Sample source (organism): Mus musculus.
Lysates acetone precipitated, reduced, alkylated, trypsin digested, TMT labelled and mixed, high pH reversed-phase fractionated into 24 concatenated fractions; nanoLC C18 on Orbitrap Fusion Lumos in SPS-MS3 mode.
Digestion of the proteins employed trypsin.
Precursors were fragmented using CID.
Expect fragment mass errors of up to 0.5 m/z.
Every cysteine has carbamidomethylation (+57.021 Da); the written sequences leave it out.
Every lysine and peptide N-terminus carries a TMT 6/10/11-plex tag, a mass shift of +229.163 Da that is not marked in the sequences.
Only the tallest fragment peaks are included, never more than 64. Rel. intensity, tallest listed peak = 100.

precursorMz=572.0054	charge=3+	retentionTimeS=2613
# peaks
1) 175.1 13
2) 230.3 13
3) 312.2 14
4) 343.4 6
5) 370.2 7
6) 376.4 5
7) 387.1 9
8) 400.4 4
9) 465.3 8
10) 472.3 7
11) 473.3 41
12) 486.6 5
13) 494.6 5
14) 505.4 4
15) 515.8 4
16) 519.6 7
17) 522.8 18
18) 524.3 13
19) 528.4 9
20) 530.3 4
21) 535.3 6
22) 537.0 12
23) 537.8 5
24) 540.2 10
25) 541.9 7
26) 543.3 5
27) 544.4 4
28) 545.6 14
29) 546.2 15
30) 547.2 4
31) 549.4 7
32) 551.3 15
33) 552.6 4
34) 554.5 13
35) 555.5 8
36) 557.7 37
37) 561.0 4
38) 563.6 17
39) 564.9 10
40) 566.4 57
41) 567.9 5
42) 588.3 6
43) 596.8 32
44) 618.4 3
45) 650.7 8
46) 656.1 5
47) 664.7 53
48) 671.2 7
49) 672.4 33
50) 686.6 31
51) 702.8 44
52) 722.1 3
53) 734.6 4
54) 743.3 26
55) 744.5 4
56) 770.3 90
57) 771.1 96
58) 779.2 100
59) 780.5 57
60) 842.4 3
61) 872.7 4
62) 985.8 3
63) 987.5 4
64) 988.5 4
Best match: IGQTNVQKPDR [99%]
Error: +0.3 ppm; Precursor neutral mass: 1712.994 Da; Stretches of unproven order: Q7-K8, P9-D10
Explained peaks:
770.3  b_10 2+
566.4  precursor-H2O 3+
664.7  b_8 2+
686.6  y_10 2+
743.3  b_5
175.1  y_1
387.1  y_3
528.4  b_3
370.2  y_3-NH3
343.4  b_1
486.6  y_6 2+
543.3  y_7 2+
872.7  y_5
400.4  b_2
842.4  b_6